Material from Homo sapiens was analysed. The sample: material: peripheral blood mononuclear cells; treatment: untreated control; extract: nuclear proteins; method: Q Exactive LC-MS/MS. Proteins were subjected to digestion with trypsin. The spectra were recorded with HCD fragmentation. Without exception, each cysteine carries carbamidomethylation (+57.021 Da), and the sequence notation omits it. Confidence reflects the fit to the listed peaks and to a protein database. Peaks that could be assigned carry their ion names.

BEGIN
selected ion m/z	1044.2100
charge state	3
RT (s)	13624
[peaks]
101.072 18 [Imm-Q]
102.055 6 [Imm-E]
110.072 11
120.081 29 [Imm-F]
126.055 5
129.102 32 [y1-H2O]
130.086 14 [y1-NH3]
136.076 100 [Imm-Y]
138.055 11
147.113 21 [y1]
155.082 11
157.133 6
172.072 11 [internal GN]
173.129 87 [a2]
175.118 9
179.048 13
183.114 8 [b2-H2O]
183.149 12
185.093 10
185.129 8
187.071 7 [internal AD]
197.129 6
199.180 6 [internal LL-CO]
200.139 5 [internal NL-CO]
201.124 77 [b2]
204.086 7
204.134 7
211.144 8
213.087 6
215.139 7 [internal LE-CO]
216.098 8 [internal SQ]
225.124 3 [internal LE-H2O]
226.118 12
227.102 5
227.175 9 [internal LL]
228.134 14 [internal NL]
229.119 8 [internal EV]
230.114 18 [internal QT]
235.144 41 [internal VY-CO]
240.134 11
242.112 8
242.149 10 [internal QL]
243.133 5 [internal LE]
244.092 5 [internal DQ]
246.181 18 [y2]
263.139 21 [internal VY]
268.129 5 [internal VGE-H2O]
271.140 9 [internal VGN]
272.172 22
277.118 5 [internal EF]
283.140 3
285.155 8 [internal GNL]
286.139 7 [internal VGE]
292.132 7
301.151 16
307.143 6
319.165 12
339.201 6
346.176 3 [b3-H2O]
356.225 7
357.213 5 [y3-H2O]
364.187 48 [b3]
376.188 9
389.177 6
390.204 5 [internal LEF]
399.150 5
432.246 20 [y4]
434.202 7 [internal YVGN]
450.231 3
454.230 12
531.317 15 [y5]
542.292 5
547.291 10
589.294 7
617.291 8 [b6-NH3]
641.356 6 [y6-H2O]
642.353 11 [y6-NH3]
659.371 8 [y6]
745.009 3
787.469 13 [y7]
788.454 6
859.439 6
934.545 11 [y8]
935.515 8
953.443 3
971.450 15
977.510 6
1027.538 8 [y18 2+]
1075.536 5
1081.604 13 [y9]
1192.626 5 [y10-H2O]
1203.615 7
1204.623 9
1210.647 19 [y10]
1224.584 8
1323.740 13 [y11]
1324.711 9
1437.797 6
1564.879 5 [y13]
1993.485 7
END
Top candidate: TVYVGNLNSQTTTADQLLEFFKQVGEVK with an M+1 precursor 90%
Calculated mass: 3128.6030 Da | Cleavages seen: 14 of 27 | Precursor neutral mass: 3129.608 Da (M+1 peak)